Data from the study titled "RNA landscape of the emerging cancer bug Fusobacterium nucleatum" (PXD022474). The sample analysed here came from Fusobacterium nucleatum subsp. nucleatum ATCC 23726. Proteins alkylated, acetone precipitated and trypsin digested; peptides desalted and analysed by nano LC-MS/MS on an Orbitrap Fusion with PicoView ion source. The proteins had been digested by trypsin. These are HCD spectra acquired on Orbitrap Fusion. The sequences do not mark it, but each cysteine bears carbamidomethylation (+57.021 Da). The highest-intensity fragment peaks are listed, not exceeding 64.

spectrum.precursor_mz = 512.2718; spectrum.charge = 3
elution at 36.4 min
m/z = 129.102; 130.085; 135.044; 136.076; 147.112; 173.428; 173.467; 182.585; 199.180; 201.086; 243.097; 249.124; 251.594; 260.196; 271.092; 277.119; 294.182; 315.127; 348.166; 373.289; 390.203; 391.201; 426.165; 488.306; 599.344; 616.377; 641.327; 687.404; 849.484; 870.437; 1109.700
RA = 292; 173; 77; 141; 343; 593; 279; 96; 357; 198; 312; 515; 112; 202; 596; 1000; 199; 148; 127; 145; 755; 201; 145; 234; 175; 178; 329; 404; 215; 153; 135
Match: [+42.0106]-AYLISEEAQDLLK (confidence 0.99)
Calculated monoisotopic mass: 1533.7926 Da | Error: +0.6 ppm | Bonds covered: 7 of 12 | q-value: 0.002 | Protein match: Acyl-CoA dehydrogenase, C-terminal domain protein (acdA, D5REL3) | Location: 2-14 | Organism: Fusobacterium nucleatum | Order not shown by the fragments: A1-Y2, I4-E7, D10-L11
Assigned peaks: 277.119 -> b2; 390.203 -> b3; 249.124 -> a2; 687.404 -> y6; 147.112 -> y1; 129.102 -> y1-H2O; 488.306 -> y4; 260.196 -> y2; 201.086 -> internal EA; 616.377 -> y5; 599.344 -> y5-NH3; 130.085 -> y1-NH3; 315.127 -> internal AQD; 136.076 -> imm(Y)